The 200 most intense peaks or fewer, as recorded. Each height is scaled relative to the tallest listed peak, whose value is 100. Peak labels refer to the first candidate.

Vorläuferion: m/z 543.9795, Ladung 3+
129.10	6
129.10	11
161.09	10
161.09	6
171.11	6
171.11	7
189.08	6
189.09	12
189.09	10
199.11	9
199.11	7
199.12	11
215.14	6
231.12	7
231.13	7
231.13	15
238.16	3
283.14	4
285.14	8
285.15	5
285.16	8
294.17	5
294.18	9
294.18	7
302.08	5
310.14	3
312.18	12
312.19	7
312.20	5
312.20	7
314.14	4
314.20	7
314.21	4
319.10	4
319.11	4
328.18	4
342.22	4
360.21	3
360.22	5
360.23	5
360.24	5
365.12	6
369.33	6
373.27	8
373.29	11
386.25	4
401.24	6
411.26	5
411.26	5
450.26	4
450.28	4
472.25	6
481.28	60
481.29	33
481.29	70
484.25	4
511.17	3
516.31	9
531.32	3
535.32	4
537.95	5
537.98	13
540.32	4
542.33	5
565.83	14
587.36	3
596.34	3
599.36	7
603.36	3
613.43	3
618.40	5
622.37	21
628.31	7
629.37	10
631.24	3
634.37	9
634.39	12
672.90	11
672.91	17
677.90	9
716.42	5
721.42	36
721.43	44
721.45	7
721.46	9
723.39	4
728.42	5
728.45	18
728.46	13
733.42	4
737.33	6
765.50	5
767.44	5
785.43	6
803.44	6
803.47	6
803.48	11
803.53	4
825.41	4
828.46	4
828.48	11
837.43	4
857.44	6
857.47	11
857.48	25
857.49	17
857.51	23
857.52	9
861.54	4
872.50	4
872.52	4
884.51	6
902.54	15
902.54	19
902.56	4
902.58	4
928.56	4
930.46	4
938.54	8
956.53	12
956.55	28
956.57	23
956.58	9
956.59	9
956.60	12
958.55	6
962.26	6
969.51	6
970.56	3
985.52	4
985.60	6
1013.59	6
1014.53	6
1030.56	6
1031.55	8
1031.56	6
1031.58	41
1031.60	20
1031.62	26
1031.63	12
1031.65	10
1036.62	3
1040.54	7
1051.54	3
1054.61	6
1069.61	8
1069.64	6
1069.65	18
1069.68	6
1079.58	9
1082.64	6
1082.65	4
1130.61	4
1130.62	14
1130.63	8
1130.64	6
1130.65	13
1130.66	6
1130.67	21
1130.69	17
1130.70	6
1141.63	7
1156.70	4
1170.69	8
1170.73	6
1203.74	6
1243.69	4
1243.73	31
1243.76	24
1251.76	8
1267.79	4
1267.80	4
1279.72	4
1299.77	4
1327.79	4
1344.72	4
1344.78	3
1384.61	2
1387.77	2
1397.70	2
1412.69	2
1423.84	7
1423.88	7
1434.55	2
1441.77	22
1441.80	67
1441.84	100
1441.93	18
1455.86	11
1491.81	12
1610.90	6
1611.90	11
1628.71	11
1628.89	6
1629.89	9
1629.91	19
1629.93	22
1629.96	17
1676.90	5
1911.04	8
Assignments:
  360.23 y4
  803.48 y8
  902.54 y9 +V
  1031.58 y10 +E
  516.31 y10 2+
  1130.65 y11 +V
  565.83 y11 2+
  1243.73 y12 +L
  622.37 y12 2+
  1344.78 y13 +T
  672.90 y13 2+
  1441.84 y14 +P
  721.42 y14 2+
  481.29 y14 3+
  189.09 b2 +ST
  728.42 b14 2+
  342.22 y4-H2O
  542.33 y6-H2O
  1013.59 y10-H2O
  1423.84 y14-H2O
  161.09 a2
  537.98 precursor-H2O 3+
  1629.93 precursor
  294.18 PTL-H2O internal
  312.20 PTL internal
  314.21 TLV internal
  411.26 PTLV internal
  472.25 EVSR internal
Top candidate: STPTLVEVSRSLGKVG
Certainty: 0.90
Other contenders: none found
Mods: none; Calculated mass: 1628.9097 Da; Precursor mass error: +4.2 ppm; Intensity explained: 23%; Backbone bonds with an ion: 9 of 15; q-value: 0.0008; Protein: Albumin (ALB, P02769); Position in protein: 442-457; Species: Bos taurus; Observed mass: 1628.917 Da

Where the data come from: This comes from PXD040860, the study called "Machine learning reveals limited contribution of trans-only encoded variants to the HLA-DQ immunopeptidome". Biological source: Homo sapiens. The sample: run type: fraction series; strain: IHW09043; material: HLA-homozygous B lymphoblastoid cells; medium: RPMI with 15% fetal bovine serum and sodium pyruvate; extract: HLA-DQ-bound peptides (SPVL3 antibody affinity eluate); fraction: RP-HPLC fraction 22. A protease was not used on the sample before the peptides were measured. The experiment used TripleTOF 5600 as its mass spectrometer.